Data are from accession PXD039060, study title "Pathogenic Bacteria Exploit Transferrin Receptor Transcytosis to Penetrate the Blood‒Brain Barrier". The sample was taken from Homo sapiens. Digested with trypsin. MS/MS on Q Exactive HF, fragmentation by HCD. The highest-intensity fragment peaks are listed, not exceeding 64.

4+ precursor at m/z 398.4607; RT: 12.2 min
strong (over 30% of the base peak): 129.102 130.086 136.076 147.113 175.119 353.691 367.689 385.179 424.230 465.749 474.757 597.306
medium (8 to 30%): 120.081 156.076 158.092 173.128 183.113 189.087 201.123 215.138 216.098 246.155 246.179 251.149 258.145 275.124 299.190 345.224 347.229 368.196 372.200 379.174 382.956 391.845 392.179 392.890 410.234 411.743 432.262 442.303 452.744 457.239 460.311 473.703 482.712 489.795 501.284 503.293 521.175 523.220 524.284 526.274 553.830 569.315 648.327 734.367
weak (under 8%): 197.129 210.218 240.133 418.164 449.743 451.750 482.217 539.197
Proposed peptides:
  YSQIHHPPQASVAR (prob. 0.85)
  none of these (prob. 0.15)
Formula: C70H107N23O20 | Error: +4.7 ppm | Bonds covered: 4 of 13 | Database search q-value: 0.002 | Measured neutral mass: 1589.814 Da
Labelled peaks: 136.076 [immonium Y], 175.119 [y(1)], 246.155 [y(2)], 503.293 [y(5)], 345.224 [y(3)], 158.092 [y(1)-NH3]